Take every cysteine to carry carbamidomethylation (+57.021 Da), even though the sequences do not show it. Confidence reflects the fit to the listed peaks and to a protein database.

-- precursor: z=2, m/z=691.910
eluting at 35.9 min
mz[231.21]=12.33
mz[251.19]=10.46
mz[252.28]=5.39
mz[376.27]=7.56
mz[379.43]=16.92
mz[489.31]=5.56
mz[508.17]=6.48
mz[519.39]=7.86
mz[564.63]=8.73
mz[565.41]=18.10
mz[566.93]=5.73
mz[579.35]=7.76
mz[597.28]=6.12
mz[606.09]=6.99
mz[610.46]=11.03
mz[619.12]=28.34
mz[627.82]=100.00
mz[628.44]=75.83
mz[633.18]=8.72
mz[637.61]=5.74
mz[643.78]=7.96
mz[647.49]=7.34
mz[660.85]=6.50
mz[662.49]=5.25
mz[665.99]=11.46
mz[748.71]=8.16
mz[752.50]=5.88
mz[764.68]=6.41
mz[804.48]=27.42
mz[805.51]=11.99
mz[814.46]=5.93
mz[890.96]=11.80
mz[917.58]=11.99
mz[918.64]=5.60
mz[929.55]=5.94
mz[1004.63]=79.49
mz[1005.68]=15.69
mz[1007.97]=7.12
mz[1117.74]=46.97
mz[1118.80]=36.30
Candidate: KHLSLLTTLSNR (99%)
Modified residues: none
Explained intensity: 59%
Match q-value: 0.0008
Protein match: Vitamin D-binding protein (GC, P02774)
Observed mass: 1381.805 Da
Termini: one end was not made by the enzyme
Peak identities: 627.82: y11²⁺ | 1004.63: y9 | 1117.74: y10 | 1118.80: y10 M+1 | 619.12: y11-H2O²⁺ | 804.48: y7 | 379.43: b3 | 1005.68: y9 M+1 | 805.51: y7 M+1 | 917.58: y8 | 579.35: b5 | 376.27: y3 | 918.64: y8 M+1 | 489.31: y4

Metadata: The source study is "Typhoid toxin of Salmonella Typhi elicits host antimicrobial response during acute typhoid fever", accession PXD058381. Species of origin: Homo sapiens. Sample details: material: blood plasma, immunodepleted of 14 abundant proteins. Digestion of the proteins employed trypsin. Instrument = LTQ Orbitrap Elite; fragmentation = CID. Low-resolution MS/MS; allow 0.5 m/z on fragment masses.